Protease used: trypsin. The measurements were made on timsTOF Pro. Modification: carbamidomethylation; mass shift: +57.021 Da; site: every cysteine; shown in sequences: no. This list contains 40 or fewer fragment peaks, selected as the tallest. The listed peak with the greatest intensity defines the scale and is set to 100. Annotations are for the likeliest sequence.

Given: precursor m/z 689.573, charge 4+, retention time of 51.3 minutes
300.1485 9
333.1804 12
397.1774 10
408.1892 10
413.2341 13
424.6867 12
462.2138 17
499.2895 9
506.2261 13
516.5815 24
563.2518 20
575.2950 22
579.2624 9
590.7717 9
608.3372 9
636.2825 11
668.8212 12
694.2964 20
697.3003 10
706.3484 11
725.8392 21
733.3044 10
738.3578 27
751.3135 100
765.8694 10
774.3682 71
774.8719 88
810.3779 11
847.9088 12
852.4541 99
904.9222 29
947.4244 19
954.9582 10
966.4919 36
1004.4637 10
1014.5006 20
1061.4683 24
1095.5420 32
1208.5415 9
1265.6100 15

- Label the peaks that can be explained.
  y_3 (333.1804), int(PNAGG) (397.1774), b_9^2 (424.6867), y_4 (462.2138), b_5 (506.2261), y_14^3 (516.5815), b_6 (563.2518), y_5 (575.2950), int(PVHGMG) (579.2624), y_12^2 (668.8212), b_7 (694.2964), y_13^2 (725.8392), b_8-H2O (733.3044), y_6 (738.3578), b_8 (751.3135), y_14-NH3^2 (765.8694), b_17^2 (774.3682), b_17^2 M+1 (774.8719), y_15^2 (847.9088), y_17^2 (904.9222), b_10 (947.4244), b_11 (1004.4637), y_8 (1014.5006), b_12 (1061.4683), b_13 (1208.5415), y_11 (1265.6100)

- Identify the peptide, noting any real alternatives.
  N(deam)GPVHGMGPVGGFPNAGGHYIYLEADK
Confidence in the match: very likely, 95%
Next best: none close

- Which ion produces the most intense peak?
  What appears at m/z 751.3135 is b_8, namely the first 8 residues (NGPVHGMG), charge 1+.

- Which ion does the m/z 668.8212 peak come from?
  m/z 668.8212: y_12^2, the last 12 residues (AGGHYIYLEADK), charge 2+.